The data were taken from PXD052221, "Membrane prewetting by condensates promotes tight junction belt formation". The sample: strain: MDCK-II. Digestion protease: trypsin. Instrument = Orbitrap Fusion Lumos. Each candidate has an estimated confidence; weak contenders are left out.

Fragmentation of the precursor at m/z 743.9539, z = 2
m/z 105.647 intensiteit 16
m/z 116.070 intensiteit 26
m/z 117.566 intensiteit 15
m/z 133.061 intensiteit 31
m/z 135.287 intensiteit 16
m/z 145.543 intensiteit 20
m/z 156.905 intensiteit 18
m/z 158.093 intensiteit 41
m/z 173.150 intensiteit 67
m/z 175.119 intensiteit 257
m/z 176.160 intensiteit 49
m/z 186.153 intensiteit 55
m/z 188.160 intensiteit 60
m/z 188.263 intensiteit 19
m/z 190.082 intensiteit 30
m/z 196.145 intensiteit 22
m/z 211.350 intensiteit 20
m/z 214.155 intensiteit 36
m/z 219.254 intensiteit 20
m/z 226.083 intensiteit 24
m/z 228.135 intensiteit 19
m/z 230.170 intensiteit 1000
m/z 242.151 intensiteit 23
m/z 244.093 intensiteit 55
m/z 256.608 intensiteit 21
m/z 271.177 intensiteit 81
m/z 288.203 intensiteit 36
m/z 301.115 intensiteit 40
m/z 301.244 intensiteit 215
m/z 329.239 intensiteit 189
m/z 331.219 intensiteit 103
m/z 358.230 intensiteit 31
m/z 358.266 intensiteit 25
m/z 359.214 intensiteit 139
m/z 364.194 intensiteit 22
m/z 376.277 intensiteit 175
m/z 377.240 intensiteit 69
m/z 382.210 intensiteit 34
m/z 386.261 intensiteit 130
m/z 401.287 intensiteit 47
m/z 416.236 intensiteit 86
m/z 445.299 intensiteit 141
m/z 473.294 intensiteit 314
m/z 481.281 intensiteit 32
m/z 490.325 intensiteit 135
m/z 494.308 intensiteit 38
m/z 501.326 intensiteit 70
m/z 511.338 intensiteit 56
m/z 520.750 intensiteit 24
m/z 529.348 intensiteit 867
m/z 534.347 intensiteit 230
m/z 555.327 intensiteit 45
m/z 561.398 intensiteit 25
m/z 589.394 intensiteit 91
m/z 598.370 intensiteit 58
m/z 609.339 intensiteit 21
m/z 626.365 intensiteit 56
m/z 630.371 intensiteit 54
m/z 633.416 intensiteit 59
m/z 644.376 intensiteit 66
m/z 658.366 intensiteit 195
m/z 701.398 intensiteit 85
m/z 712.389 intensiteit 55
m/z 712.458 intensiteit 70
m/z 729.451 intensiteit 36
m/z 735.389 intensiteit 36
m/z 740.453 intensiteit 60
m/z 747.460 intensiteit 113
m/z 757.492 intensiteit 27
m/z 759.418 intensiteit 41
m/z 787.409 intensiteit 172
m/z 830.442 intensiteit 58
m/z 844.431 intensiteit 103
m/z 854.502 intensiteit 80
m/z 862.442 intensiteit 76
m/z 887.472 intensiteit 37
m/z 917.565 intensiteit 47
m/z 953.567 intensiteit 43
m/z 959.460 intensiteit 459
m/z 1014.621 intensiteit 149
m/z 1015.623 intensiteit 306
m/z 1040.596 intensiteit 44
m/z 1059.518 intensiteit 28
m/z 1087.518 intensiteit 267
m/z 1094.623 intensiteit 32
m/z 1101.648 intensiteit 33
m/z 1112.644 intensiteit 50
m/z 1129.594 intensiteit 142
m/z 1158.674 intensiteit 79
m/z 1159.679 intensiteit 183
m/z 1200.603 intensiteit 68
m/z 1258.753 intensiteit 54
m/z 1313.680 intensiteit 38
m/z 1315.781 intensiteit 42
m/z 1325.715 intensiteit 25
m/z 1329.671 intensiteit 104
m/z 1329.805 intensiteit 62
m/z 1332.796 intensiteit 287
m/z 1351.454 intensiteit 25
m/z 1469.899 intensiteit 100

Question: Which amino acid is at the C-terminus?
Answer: Lysine, i.e. K.

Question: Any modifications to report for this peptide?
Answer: Yes. Modification list: a TMT 6/10/11-plex tag on the N-terminus and a TMT 6/10/11-plex tag on K11.

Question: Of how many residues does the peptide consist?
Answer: It has 11 residues.

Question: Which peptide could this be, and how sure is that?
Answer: (+229.16)-VGSPGINVSAK(+229.16) [99%]

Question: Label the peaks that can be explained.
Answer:
whole tag	230.170
b3	473.294
y3	534.347
a1	301.244
b1	329.239
y1	376.277
y8	1014.621
a3	445.299
b2	386.261
y5	747.460
b7	854.502
y10	1158.674
a6	712.458
b6	740.453
y4	633.416
y7	917.565
b9	1040.596
b8	953.567
y5-H2O	729.451
internal PGIN	382.210
y9	1101.648
internal PGINV	481.281
a2	358.266

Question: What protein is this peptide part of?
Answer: AHNAK nucleoprotein (AHNAK, A0A8C0MJ24), residues 255 to 265; the same sequence is also encoded elsewhere (other genes: 1).